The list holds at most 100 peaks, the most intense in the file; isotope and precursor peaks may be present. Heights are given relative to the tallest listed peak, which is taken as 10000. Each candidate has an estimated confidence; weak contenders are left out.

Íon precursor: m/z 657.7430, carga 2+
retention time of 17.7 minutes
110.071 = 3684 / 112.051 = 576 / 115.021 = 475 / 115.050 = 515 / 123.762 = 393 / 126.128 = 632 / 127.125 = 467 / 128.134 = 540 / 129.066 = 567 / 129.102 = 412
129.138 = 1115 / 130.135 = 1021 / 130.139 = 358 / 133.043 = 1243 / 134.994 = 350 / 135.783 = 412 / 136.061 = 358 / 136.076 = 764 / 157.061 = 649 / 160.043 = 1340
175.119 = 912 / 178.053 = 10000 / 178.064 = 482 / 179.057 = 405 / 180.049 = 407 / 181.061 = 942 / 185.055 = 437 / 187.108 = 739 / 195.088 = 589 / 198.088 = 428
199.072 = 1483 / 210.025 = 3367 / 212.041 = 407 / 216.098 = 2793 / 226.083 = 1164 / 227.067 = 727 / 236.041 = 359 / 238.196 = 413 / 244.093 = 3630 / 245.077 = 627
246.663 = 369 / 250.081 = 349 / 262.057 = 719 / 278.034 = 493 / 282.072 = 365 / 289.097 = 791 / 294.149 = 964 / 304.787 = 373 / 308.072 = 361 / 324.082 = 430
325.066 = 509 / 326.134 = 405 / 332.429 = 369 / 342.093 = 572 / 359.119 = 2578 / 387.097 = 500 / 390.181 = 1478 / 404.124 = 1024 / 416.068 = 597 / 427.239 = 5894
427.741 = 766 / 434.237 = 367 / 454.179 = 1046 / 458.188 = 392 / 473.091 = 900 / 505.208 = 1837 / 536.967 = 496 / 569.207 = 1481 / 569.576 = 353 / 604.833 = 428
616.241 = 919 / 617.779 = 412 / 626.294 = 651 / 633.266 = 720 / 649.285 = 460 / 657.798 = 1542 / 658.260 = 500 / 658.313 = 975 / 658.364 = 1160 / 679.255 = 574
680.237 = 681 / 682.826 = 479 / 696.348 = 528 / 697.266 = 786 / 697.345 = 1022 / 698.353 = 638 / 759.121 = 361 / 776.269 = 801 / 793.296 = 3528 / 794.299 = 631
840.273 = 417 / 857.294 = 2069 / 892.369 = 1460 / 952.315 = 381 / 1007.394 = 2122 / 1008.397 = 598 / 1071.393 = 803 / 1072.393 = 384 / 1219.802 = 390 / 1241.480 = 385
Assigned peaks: 294.149 y2 +M(ox)K, 454.179 y3 +C(cam), 569.207 y4 +D, 697.266 y5 +Q, 857.294 y6 +C(cam), 1071.393 y8 +DV, 244.093 b2 +NE, 359.119 b3 +D, 458.188 b4 +V, 129.102 y1-H2O, 390.181 y3-CH4SO, 505.208 y4-CH4SO, 633.266 y5-CH4SO, 679.255 y5-H2O, 680.237 y5-NH3, 793.296 y6-CH4SO, 840.273 y6-NH3, 892.369 y7-CH4SO, 1007.394 y8-CH4SO, 226.083 b2-H2O, 227.067 b2-NH3, 342.093 b3-NH3, 216.098 a2, 404.124 C(cam)QD internal, 133.043 imm. C(cam), 794.299 y6-CH4SO 13C, 1008.397 y8-CH4SO 13C, 1072.393 y8 13C
Best match: NEDVC(cam)QDC(cam)M(ox)K
Confidence: firm
Also possible: -
Modified residues: carbamidomethylation on C5, carbamidomethylation on C8 and oxidation on M9 | Elemental formula: C48H79N15O22S3 | Calculated monoisotopic mass: 1313.4686 Da | Precursor mass error: +2.1 ppm | Matched intensity: 36% | Bonds covered: 7 of 9 | Source protein: Prosaposin (Psap, Q61207) | Location: 193-202 | Organism: Mus musculus | Neutral mass: 1313.471 Da | Cleavage: one end was not made by the enzyme

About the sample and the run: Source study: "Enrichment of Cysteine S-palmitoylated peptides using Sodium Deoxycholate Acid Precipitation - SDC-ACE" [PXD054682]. The study covers Acyrthosiphon pisum and Mus musculus. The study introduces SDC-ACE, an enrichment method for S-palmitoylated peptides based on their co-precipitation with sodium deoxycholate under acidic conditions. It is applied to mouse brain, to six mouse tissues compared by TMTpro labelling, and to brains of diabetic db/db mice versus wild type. Conditions of this sample: material: tissue membrane protein fraction (pooled TMT mix of six tissues); tmt channels: kidney, heart, brain, liver, brown adipose tissue, white adipose tissue (2 replicates each), tissue mixture; extract: SDC-ACE enriched de-palmitoylated peptides; method: TMTpro labelling, high pH RP fractionation, Orbitrap Exploris 480, HCD; fraction: high pH fraction 03. Protease used: trypsin. Fragmentation type: HCD.